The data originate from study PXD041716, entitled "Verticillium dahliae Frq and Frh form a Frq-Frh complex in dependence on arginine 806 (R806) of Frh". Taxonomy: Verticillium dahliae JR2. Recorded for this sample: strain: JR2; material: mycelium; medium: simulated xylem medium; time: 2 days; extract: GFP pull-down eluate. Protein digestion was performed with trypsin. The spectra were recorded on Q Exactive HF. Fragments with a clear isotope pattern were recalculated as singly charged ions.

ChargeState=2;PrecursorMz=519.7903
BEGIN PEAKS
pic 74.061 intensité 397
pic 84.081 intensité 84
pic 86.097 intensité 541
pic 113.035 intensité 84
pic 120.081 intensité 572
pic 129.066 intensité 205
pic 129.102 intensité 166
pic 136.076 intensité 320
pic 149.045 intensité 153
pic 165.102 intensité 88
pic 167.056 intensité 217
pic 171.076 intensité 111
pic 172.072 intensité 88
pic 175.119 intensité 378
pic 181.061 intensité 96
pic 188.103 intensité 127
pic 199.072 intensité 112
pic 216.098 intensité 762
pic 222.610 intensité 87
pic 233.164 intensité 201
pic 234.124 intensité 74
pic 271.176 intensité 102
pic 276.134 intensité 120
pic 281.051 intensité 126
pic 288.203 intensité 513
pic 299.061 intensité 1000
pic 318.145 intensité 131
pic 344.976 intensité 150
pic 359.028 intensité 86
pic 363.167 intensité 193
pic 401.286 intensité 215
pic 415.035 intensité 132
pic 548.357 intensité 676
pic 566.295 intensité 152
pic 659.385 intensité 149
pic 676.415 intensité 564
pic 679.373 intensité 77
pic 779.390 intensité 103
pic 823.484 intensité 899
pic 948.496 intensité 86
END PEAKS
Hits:
1) TNFQFILR	99%
Chemical formula: C49H75N13O12; Precursor error: +0.2 ppm; Share of listed intensity explained: 61%; Backbone bonds with an ion: 6 of 7; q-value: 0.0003; Order not fixed by the main ion series: T1-N2
Interpreted peaks:
- 175.119: y1 +R
- 288.203: y2 +L
- 401.286: y3 +I
- 548.357: y4 +F
- 676.415: y5 +Q
- 823.484: y6 +F
- 216.098: b2 +TN
- 363.167: b3 +F
- 271.176: y2-NH3
- 659.385: y5-NH3
- 199.072: b2-NH3
- 74.061: a1
- 188.103: a2
- 276.134: FQ internal
- 86.097: L/I immonium
- 120.081: F immonium